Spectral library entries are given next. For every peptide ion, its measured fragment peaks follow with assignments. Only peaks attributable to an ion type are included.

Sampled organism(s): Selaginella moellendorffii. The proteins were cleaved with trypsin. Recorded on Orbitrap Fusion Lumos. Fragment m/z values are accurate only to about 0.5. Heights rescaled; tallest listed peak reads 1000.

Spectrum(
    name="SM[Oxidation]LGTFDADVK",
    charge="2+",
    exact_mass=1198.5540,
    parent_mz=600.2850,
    ms2=[(432.4, 101, "y4"), (591.6, 1000, "prec-H2O²⁺"), (694.5, 111, "y6"), (795.6, 115, "y7"), (852.6, 435, "y8"), (947.7, 85, "y9-H2O"), (954.6, 91, "b9"), (965.7, 462, "y9"), (966.7, 194, "y9 M+1")]
)
Probability correct: 0.99